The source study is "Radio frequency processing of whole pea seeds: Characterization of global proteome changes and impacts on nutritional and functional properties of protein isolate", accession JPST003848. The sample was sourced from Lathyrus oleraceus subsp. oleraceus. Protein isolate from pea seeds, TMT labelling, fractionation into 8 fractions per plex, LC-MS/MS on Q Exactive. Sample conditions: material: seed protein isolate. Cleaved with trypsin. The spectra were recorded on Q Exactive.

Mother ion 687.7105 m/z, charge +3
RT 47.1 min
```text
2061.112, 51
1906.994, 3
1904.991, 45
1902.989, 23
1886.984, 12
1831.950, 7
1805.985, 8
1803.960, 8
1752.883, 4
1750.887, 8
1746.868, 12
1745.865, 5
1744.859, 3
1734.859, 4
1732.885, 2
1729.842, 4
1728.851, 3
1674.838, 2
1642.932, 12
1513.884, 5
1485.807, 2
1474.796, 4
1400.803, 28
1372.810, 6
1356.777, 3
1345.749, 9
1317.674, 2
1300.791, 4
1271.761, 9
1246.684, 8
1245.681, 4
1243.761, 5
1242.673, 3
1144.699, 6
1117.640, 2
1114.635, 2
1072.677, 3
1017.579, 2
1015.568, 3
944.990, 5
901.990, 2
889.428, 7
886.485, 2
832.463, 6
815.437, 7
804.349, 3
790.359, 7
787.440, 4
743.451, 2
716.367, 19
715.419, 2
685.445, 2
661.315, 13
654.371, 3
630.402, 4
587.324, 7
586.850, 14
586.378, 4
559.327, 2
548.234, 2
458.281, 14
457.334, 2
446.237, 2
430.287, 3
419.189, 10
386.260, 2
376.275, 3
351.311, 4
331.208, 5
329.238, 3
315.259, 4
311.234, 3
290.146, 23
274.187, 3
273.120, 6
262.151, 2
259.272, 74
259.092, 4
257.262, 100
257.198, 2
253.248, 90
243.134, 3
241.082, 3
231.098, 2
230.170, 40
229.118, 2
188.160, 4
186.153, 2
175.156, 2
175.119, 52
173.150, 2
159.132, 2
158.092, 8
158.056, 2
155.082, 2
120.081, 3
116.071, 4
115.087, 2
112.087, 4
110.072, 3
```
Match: [TMT6plex]-K[Succinyl]EEVK[TMT6plex]VEIEEDR - 90%
Modifications: a TMT 6/10/11-plex tag on the N-terminus, succinylation on K1 and a TMT 6/10/11-plex tag on K5
Mass error: +2.6 ppm
Cleavages seen: 11 of 11
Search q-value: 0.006
Residues whose order the peaks leave open: none
Peak annotations: Imm-R-NH3 (112.09) | y(1)-NH3 (158.09) | y(1) (175.12) | cleaved tag (230.17) | y(2)-NH3 (273.12) | y(2) (290.15) | y(3) (419.19) | a(1) (430.29) | b(1) (458.28) | y(4) (548.23) | a(2) (559.33) | int. EVK[TMT6plex] (586.38) | b(5)^2 (586.85) | b(2) (587.32) | y(5) (661.32) | int. EVK[TMT6plex]V (685.45) | int. EEVK[TMT6plex] (715.42) | b(3) (716.37) | a(4) (787.44) | y(6) (790.36) | b(4) (815.44) | b(10)^2 (886.49) | y(7) (889.43) | a(6) (1243.76) | y(8) (1246.68) | b(6) (1271.76) | y(9) (1345.75) | a(7) (1372.81) | b(7) (1400.80) | y(10) (1474.80) | b(8) (1513.88) | b(9) (1642.93) | b(11) (1886.98) | parent (2061.11)